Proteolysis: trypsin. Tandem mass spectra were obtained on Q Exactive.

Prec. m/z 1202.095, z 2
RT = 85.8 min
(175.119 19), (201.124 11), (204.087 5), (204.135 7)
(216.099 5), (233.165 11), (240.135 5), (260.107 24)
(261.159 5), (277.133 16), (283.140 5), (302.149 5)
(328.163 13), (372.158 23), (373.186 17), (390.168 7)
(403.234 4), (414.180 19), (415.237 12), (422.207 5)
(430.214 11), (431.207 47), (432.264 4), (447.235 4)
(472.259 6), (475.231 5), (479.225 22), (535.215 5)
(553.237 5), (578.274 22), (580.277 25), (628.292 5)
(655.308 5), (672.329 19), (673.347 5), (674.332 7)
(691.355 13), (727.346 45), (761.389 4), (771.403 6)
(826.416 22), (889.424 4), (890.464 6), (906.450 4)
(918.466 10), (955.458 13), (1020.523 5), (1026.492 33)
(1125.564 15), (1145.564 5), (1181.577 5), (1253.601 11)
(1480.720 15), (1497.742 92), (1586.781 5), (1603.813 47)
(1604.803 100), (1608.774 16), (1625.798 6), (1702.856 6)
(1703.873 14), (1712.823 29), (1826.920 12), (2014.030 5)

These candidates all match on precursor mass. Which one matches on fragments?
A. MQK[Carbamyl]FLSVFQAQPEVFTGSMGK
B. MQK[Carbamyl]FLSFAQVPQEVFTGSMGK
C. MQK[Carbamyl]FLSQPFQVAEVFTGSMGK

C
Count of matched b and y ions: 13 for A, 13 for B and 17 for C.

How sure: 90%
Peak labels: 201.124 [LS internal], 204.135 [y2], 216.099 [SQ internal], 233.165 [FL-CO internal], 260.107 [b2], 261.159 [FL internal], 373.186 [QPF internal], 414.180 [b3-NH3], 422.207 [y4], 431.207 [b3], 432.264 [K[Carbamyl]FL internal], 447.235 [QK[Carbamyl]F internal], 472.259 [PFQV internal], 479.225 [y5], 578.274 [b4], 580.277 [y6], 673.347 [b5-H2O], 674.332 [b5-NH3], 691.355 [b5], 727.346 [y7], 826.416 [y8], 889.424 [b7-NH3], 906.450 [b7], 955.458 [y9], 1026.492 [y10], 1125.564 [y11], 1480.720 [y14-NH3], 1497.742 [y14], 1608.774 [y15-NH3], 1625.798 [y15], 1712.823 [y16]